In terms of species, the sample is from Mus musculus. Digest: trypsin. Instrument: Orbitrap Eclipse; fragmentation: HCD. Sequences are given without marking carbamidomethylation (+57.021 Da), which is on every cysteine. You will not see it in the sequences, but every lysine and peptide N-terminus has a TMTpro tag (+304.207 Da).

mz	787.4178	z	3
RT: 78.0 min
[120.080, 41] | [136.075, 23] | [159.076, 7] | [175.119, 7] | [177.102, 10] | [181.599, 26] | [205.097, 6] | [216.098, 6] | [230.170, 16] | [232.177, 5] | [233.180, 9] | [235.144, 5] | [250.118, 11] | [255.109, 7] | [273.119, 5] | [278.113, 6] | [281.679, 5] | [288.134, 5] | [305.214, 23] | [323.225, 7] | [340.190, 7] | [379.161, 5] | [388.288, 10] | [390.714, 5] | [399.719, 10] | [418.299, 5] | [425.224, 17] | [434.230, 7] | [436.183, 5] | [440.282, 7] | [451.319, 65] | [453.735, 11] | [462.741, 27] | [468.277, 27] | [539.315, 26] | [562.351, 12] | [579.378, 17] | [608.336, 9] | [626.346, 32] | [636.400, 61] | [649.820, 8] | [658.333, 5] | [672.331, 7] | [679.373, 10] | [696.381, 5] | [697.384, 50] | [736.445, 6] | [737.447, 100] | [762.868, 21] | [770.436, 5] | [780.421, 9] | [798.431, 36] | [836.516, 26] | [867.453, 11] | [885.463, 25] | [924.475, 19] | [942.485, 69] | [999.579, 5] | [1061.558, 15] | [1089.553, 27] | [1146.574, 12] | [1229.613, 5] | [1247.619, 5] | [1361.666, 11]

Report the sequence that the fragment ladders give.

The precursor is at m/z 787.4178, its charge is 3+, and its neutral mass is 2359.232 Da.

y series read C-terminus first; origin at water plus a proton (19.018):
y1 451.319: +432.301 = K(+304.21)
y2 579.378: +128.059 = Q
y3 636.400: +57.022 = G
y4 737.447: +101.047 = T
y5 836.516: +99.069 = V
y6 999.579: +163.063 = Y
Last y ion to MH+: 1360.66 = a stretch that the mass alone does not identify

From the N-terminus, the b series, with one proton (1.007) as its origin:
b1 468.277: +467.270 = Y with the terminal +304.21
b2 539.315: +71.038 = A
b3 626.346: +87.031 = S
b4 697.384: +71.038 = A
b5 798.431: +101.047 = T
b6 885.463: +87.032 = S
b7 942.485: +57.022 = G
b8 1089.553: +147.068 = F
b9 1146.574: +57.021 = G
b10 1247.619: +101.045 = T
b11 1361.666: +114.047 = N

The matched sequence, YASATSGFGTNYVTGQK, has a theoretical mass of 2359.231 Da.

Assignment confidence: almost certain
Fragment ions:
- y1, 451.319
- y2, 579.378
- y3, 636.400
- y4, 737.447
- y5, 836.516
- y6, 999.579
- b1, 468.277
- b2, 539.315
- b3, 626.346
- b4, 697.384
- b5, 798.431
- b6, 885.463
- b7, 942.485
- b8, 1089.553
- b9, 1146.574
- b10, 1247.619
- b11, 1361.666
- y2-NH3, 562.351
- y2-NH3 2+, 281.679
- b3-H2O, 608.336
- b4-H2O, 679.373
- b5-H2O, 780.421
- b6-H2O, 867.453
- b7-H2O, 924.475
- b10-H2O, 1229.613
- a1, 440.282
- a5, 770.436
- a8, 1061.558
- int AS, 159.076
- int GF-CO, 177.102
- int GF, 205.097
- int TN, 216.098
- int NY-CO, 250.118
- int GTN-H2O, 255.109
- int GTN, 273.119
- int NY, 278.113
- int TNY, 379.161
- int GTNY, 436.183
- imm F, 120.080
- imm Y, 136.075
- cleaved tag, 305.214